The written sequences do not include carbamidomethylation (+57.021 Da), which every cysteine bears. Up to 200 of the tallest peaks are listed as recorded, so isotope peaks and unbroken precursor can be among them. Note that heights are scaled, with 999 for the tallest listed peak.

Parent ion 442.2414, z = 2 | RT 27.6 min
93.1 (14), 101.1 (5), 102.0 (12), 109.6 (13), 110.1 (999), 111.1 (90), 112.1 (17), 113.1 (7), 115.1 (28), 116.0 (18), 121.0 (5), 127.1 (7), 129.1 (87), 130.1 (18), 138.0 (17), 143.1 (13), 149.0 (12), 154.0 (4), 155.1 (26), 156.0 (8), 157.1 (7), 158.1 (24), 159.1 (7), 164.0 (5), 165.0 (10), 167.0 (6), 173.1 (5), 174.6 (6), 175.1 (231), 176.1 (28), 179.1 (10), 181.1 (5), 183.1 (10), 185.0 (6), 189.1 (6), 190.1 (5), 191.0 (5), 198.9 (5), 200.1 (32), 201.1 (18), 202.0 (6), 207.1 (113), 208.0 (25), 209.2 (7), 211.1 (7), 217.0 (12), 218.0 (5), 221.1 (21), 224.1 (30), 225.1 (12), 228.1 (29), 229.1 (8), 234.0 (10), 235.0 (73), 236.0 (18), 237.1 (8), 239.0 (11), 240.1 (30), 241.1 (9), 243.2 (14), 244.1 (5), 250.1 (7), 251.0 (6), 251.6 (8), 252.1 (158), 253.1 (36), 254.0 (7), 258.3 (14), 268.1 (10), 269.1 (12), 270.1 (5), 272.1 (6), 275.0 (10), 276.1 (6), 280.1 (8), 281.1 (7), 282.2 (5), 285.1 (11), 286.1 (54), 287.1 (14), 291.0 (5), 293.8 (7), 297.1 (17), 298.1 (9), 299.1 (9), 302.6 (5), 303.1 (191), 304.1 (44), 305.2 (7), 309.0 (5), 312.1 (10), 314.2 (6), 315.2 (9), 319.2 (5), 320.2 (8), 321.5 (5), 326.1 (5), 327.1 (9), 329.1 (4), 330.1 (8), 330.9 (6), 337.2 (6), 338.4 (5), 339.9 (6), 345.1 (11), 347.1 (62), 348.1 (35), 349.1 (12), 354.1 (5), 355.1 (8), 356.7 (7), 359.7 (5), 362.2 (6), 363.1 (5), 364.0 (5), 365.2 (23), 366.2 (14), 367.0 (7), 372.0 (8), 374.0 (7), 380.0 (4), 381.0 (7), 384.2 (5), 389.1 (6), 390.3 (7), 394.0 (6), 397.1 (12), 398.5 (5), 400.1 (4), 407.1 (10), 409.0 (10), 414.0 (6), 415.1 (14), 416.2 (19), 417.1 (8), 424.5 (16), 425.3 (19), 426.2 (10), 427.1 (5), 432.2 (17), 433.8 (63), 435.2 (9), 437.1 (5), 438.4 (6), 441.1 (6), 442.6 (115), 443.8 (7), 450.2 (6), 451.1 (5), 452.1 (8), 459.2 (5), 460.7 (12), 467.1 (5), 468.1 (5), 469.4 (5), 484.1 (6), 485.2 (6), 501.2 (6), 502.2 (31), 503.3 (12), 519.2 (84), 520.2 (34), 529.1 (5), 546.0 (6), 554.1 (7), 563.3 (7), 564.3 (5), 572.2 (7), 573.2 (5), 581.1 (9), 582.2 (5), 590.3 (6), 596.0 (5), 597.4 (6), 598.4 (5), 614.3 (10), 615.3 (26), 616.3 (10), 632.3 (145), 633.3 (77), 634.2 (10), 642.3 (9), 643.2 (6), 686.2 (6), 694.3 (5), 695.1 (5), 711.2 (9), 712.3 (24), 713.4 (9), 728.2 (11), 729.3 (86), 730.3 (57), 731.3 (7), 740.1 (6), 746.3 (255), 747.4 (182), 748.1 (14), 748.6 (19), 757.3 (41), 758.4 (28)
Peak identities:
  175.1 y1
  303.1 y2
  519.2 y4
  632.3 y5
  746.3 y6
  252.1 b2
  365.2 b3
  158.1 y1-NH3
  286.1 y2-NH3
  502.2 y4-NH3
  615.3 y5-NH3
  729.3 y6-NH3
  235.0 b2-NH3
  347.1 b3-H2O
  224.1 a2
  503.3 y4-NH3 13C
  520.2 y4 13C
  616.3 y5-NH3 13C
  633.3 y5 13C
Likeliest peptide: HNLSEKR (confident)
Intensity explained: 32%
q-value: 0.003
Precursor neutral mass: 882.468 Da

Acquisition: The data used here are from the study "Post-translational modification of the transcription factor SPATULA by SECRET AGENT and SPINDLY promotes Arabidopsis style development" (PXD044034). This sample is of Arabidopsis thaliana origin. Experimental condition: material: inflorescence. The protease here was trypsin. The instrument in this experiment was Orbitrap Fusion; ions were fragmented by HCD. Expect fragment mass errors of up to 0.5 m/z.